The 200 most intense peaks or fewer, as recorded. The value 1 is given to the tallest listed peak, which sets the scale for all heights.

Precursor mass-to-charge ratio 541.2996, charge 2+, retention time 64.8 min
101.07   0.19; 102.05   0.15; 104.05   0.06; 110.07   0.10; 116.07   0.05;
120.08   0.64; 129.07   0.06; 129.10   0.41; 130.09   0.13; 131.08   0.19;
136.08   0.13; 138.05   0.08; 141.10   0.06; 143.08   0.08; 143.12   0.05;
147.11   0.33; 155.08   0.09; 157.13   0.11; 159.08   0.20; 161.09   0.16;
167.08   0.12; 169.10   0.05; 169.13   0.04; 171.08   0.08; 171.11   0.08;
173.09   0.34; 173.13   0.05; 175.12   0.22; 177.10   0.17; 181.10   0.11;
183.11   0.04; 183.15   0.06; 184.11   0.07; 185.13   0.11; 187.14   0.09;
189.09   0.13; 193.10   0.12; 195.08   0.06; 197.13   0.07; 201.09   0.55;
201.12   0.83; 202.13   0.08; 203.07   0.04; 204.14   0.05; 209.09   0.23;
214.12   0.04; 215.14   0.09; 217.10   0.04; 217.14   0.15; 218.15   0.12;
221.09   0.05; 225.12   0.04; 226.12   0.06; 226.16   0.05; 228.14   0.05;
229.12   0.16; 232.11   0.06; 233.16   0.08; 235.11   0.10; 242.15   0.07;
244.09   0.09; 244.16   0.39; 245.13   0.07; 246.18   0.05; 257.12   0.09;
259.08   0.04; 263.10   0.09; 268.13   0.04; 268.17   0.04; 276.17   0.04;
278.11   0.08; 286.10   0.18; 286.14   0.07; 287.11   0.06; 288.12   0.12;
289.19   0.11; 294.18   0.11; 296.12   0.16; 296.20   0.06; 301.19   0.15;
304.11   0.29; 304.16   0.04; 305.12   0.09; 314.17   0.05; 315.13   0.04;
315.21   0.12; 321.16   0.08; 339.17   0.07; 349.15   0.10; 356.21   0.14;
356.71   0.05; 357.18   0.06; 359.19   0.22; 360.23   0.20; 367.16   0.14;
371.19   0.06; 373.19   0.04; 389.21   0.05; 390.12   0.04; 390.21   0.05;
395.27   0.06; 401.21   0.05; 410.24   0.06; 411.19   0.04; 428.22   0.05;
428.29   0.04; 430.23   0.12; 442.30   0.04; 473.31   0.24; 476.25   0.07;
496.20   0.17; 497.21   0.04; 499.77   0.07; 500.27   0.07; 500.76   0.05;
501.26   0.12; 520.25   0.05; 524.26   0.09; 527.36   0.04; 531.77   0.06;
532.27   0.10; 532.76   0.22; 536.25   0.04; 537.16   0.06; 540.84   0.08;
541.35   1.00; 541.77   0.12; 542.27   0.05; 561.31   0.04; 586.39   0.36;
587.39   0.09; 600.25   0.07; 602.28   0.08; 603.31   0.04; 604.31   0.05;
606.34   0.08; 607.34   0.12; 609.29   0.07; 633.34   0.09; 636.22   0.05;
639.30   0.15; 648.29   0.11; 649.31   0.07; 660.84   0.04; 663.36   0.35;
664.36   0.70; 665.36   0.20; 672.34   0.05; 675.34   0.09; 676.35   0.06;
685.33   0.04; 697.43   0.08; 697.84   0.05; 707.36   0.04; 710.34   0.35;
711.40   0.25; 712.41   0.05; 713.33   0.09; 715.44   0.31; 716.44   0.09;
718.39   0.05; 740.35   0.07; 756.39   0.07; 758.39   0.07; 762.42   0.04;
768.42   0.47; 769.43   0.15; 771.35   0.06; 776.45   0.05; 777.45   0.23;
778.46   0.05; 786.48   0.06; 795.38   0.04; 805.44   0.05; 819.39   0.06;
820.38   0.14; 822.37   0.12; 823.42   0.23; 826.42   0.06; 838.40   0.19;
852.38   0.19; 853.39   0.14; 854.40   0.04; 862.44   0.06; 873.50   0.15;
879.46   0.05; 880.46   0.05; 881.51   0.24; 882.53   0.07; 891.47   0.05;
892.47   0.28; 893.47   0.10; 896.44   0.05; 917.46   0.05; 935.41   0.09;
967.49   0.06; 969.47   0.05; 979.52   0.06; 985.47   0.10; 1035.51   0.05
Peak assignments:
* 102.05 = imm. E
* 129.10 = y1-H2O
* 130.09 = y1-NH3
* 147.11 = y1
* 173.09 = a2
* 201.09 = b2
* 314.17 = b3
* 356.21 = y7++
* 356.71 = y7++ 13C
* 359.19 = y3
* 371.19 = b4
* 430.23 = y4
* 501.26 = y5
* 711.40 = y7
* 712.41 = y7 13C
* 768.42 = y8
* 769.43 = y8 13C
* 881.51 = y9
* 917.46 = b10-H2O
Peptide: AEIGPIAAPDK
Match confidence: 99%
Bonds covered: 7 of 10
Precursor neutral mass: 1080.585 Da
Residues the ladder does not order: A1-E2, P5-I6, P9-D10
Probably co-isolated: TSDIGGFQVR, 2+, precursor 540.28. Ions: y1 175.12, b2 189.09, b3 304.11, y5 606.34, y6 663.36, y8 891.47

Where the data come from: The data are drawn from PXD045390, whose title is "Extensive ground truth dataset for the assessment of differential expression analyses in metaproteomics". Enzyme: trypsin. Instrument used: Orbitrap Exploris 480. Fragmentation used: HCD.